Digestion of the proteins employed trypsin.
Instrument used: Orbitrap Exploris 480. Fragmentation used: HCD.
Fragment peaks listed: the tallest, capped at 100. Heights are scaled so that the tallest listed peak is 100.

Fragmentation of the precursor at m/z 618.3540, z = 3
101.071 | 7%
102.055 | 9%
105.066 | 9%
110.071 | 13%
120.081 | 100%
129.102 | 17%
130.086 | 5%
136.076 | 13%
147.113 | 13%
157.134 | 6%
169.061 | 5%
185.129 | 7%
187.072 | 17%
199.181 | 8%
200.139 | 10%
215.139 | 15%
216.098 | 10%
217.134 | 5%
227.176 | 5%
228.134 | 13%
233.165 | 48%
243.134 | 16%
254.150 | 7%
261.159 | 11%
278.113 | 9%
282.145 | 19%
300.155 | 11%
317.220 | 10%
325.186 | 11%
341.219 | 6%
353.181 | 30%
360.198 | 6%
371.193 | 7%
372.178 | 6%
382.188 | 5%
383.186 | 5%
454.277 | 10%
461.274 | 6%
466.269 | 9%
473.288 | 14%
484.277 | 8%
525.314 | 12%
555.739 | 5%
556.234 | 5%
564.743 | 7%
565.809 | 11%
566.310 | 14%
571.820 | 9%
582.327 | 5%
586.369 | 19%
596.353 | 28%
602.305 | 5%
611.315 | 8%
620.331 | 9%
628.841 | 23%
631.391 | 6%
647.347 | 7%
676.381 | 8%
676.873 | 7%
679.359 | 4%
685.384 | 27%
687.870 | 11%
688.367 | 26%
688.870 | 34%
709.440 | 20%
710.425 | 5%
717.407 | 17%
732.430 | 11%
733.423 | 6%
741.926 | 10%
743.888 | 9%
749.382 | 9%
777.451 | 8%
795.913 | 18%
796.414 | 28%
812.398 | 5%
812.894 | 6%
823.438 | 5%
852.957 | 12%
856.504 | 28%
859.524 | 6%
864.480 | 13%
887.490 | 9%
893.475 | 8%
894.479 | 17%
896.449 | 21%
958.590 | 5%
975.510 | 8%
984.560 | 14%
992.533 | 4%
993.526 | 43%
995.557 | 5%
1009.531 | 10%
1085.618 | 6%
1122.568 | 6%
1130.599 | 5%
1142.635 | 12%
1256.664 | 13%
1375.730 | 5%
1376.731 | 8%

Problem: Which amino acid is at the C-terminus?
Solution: Lysine, i.e. K.

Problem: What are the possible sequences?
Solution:
* EGLALINGTQFIAAHAVK - 90%

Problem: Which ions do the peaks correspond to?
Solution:
imm(F): 120.081
int. FI-CO: 233.165
b4-H2O+: 353.181
y8+: 856.504
b16-NH3++ iso1: 796.414
y6+: 596.353
y13++: 685.384
y12++: 628.841
y7+: 709.440
b3-H2O+: 282.145
b16-NH3++: 795.913
y1-H2O+: 129.102
b2+: 187.072
y9+: 984.560
int. IN: 228.134
imm(H): 110.071
y1+: 147.113
y12+: 1256.664
y11+: 1142.635
y5+: 525.314
b3+: 300.155
int. FI: 261.159
int. IN-CO: 200.139
y4+: 454.277
y14++: 741.926
y3+: 317.220
a1+: 102.055
y12-NH3++: 620.331
b5-H2O+: 466.269
y11++: 571.820
y15++: 777.451
int. LI-CO: 199.181
y13-H2O++: 676.381
b5+: 484.277
imm(Q): 101.071
b4+: 371.193
int. LA: 185.129
y13-NH3++: 676.873
int. LA-CO: 157.134
int. LIN: 341.219
y10+: 1085.618
y1-NH3+: 130.086
int. LI: 227.176
b2-H2O+: 169.061